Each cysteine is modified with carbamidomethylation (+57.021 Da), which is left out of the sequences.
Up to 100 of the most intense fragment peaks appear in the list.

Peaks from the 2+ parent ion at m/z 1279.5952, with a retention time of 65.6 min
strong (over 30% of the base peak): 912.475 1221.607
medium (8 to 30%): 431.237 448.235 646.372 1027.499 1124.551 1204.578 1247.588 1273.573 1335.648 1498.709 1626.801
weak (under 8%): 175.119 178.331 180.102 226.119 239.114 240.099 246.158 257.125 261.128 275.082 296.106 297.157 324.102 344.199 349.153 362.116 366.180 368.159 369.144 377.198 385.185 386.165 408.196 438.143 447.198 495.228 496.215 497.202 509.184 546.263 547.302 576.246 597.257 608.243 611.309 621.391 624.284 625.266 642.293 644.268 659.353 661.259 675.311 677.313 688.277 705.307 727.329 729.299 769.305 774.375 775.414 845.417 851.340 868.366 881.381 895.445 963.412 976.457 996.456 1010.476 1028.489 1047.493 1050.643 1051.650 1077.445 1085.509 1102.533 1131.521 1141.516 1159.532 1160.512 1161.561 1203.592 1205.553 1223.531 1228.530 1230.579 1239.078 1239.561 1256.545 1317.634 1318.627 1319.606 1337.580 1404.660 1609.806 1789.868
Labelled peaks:
y11	1221.607
y8	912.475
y12	1335.648
y13	1498.709
y10	1124.551
y14	1626.801
b10-64	1273.573
y4	448.235
y9	1027.499
y6	646.372
y11-17	1204.578
p-64^2+	1247.588
y1	175.119
b2	261.128
y7	775.414
b9-64	1159.532
y11-18	1203.592
y5	547.302
y11^2+	611.309
y12-17	1318.627
y15	1789.868
y12-18	1317.634
b10	1337.580
int PPDHEV	675.311
y3	377.198
b3	408.196
b6	769.305
int PPDHE	576.246
int NC	275.082
int FSNC	509.184
b7-64	868.366
b6-64	705.307
b8-64	996.456
int NCY	438.143
int SNC	362.116
int HEV	366.180
int CY	324.102
y2	246.158
y15^2+	895.445
int CY-28	296.106
y9-17	1010.476
b9	1223.531
int FSN	349.153
int PPDH	447.198
b3-64	344.199
b4	495.228
Likeliest peptide: LM[Oxidation]FSNCYKYNPPDHEVVAMAR (0.90)
Mods: oxidation on M2 | Chemical formula: C112H168N30O33S3 | Observed mass: 2557.176 Da

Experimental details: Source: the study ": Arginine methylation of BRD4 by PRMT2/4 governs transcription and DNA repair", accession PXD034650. The origin of the sample is Homo sapiens. Conditions of this sample: strain: HEK293T; material: Myc-BRD4 immunoprecipitate gel band; genotype: overexpression of Myc-BRD4. Enzymatic digestion was performed using trypsin. Instrument and fragmentation method: Orbitrap Fusion Lumos, HCD.